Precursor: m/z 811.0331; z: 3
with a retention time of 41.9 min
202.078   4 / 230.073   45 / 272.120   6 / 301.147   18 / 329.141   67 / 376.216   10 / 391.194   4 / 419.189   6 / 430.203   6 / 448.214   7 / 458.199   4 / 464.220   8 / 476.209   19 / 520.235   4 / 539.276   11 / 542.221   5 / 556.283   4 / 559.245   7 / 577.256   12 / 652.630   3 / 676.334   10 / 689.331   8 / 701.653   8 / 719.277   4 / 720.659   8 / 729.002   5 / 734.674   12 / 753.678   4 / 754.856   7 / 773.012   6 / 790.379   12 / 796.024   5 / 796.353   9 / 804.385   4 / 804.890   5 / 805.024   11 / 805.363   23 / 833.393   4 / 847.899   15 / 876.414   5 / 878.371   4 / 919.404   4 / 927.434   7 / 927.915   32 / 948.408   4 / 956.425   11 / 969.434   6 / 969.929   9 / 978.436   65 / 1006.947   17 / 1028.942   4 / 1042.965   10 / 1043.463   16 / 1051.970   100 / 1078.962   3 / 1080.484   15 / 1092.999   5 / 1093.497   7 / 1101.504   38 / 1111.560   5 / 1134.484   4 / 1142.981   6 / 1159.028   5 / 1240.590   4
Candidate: (cam)-GDVFTC(cam)SVMHEALHNHYTQK
Estimated confidence: fairly confident, 90%
Modifications: carbamidomethylation on the N-terminus and carbamidomethylation on C6
Theoretical neutral mass: 2430.0845 Da
Intensity explained: 85%
Backbone bonds with an ion: 18 of 19
Precursor neutral mass: 2430.077 Da
Residues whose order the peaks leave open: A12-L13
Marked peaks:
a2 202.078
b2 230.073
a3 301.147
b3 329.141
y3 376.216
a4 448.214
b4-H2O 458.199
y7++ 464.220
b4 476.209
y4 539.276
y9++ 556.283
b5-H2O 559.245
b5 577.256
y5 676.334
y11++ 689.331
y17+++ 701.653
b6-H2O 719.277
y18+++ 734.674
y12++ 754.856
y19+++ 773.012
y6 790.379
y13++ 804.385
y13++ iso1 804.890
parent-H2O+++ 805.024
parent-NH3+++ 805.363
y14++ 847.899
b15++ 878.371
y15-NH3++ 919.404
y7 927.434
y15++ 927.915
y16-H2O++ 969.434
y16-NH3++ 969.929
y16++ 978.436
y17-H2O++ 1042.965
y17-NH3++ 1043.463
y17++ 1051.970
b18++ 1078.962
y18-NH3++ 1092.999
y18-NH3++ iso1 1093.497
y18++ 1101.504
y9 1111.560
b19-NH3++ 1134.484
b19++ 1142.981
y19++ 1159.028
y10 1240.590

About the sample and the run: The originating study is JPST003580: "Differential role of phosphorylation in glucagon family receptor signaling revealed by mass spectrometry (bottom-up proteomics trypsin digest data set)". Sample species: Homo sapiens. Recorded for this sample: strain: FreeStyle 293-F; material: cells; treatment: vehicle (DMSO); time: 10 min. Proteins were digested with trypsin.